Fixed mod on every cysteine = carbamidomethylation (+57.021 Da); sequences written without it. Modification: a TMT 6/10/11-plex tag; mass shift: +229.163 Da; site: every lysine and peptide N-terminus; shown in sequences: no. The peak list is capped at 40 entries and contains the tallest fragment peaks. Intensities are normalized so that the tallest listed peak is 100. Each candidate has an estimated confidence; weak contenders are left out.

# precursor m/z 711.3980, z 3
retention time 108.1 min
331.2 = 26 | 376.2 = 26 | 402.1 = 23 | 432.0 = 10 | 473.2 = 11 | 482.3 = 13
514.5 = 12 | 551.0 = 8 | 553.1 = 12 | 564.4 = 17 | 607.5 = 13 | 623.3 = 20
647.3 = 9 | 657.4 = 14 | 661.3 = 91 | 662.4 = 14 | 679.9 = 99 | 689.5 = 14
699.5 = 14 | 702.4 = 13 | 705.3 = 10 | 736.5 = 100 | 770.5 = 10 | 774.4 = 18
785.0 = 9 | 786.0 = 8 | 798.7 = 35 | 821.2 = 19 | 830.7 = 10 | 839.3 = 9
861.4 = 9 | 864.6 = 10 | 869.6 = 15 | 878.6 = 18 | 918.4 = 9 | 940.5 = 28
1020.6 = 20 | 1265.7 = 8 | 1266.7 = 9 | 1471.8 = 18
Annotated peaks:
mz,ion
331.2,y4²⁺
376.2,y1
402.1,b2
564.4,y3
623.3,b11²⁺
647.3,y10²⁺
661.3,y4
662.4,y4 13C
679.9,b12²⁺
736.5,b13²⁺
774.4,y5
785.0,b14²⁺
839.3,b7
869.6,y6-H2O
918.4,b8-H2O
1471.8,b13
ID: GDP(+15.99)GPP(+15.99)GPP(+15.99)PVILPGMK, probability 15%; or GDP(+15.99)GPP(+15.99)GPPP(+15.99)VILPGMK, probability 15%; or GDP(+15.99)GPP(+15.99)GP(+15.99)PPVILPGMK, probability 5%
The fragments leave the site open.

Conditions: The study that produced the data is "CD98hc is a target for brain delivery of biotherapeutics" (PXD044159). Material from Homo sapiens was analysed. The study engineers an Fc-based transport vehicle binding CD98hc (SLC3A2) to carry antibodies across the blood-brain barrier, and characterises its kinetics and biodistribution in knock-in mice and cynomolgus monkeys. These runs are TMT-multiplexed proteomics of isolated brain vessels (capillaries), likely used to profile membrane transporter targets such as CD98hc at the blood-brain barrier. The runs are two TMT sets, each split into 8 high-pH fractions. Digestion: trypsin. The mass spectrometer used was Orbitrap Fusion, with CID as the fragmentation method. Fragments were measured at unit resolution, so match them within 0.5 m/z.